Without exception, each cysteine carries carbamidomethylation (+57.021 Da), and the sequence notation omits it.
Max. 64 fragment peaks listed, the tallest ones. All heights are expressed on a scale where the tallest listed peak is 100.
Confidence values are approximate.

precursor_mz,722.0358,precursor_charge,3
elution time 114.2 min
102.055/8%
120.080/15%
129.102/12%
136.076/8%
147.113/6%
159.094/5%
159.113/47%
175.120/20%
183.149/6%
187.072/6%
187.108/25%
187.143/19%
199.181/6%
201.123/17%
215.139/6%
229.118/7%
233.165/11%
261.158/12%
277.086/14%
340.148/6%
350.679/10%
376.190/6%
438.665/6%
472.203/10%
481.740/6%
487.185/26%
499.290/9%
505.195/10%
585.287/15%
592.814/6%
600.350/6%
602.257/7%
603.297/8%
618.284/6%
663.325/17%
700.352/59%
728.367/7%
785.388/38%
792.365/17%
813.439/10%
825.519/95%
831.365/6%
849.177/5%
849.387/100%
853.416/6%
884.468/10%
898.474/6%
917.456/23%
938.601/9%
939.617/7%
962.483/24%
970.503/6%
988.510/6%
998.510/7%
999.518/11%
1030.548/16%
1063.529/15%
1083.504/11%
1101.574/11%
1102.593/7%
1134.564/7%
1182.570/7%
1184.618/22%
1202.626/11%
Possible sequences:
1. SVSDTIKDAIATIGENM[Oxidation]NLR, probability 0.99
Molecular formula: C89H154N26O34S | Bond coverage: 10 of 19 | Precursor neutral mass: 2163.086 Da
Fragment matches: 175.120 -> y1, 663.325 -> y5, 792.365 -> y6, 849.387 -> y7, 962.483 -> y8, 481.740 -> y8(2+), 1063.529 -> y9, 1134.564 -> y10, 187.108 -> b2, 603.297 -> b6, 917.456 -> b9, 1030.548 -> b10, 1101.574 -> b11, 1202.626 -> b12, 728.367 -> y6-64, 785.388 -> y7-64, 831.365 -> y7-18, 898.474 -> y8-64, 999.518 -> y9-64, 472.203 -> b5-18, 585.287 -> b6-18, 1184.618 -> b12-18, 592.814 -> b12-18(2+), 159.113 -> a2, 187.072 -> internal DA, 187.143 -> internal TI-28, 215.139 -> internal TI, 102.055 -> Imm-E

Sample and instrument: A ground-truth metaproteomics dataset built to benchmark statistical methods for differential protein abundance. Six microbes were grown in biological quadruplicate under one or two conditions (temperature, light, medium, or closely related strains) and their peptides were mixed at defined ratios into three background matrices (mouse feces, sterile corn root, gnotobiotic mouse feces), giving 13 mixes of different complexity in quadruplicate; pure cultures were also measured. Digestion: trypsin. Tandem mass spectra were obtained on Orbitrap Exploris 480 by means of HCD fragmentation.